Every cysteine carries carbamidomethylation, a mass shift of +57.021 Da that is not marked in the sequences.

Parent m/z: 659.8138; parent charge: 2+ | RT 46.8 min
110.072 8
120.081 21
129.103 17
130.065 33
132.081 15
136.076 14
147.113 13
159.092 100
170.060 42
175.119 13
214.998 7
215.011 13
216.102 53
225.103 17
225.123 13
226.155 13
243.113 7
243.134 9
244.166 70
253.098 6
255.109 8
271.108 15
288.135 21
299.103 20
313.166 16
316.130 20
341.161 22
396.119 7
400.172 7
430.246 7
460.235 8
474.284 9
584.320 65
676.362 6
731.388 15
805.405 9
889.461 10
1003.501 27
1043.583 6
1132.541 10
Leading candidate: WENGTFPGWPK
Confidence in the match: 99%
Modifications: none
Theoretical neutral mass: 1317.6142 Da
Error: -0.9 ppm
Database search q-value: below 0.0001
Protein match: Splicing factor 3A subunit 3 (SF3A3, Q12874)
Location: 221-231
Observed mass: 1317.613 Da
Peak labels:
147.11 → y1+
244.17 → y2+
430.25 → y3+
584.32 → y5+
731.39 → y6+
889.46 → y8+
1003.50 → y9+
1132.54 → y10+
316.13 → b2+
129.10 → y1-H2O+
226.16 → y2-H2O+
288.14 → a2+
341.16 → internal-PGW
120.08 → F immonium
159.09 → W immonium

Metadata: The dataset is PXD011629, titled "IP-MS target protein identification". The sample: material: SDS-PAGE gel band of immunoprecipitate; treatment: immunoprecipitation with monoclonal antibody; extract: antibody pull-down, in-gel digest. The digest was prepared with trypsin. Spectra were acquired by HCD fragmentation.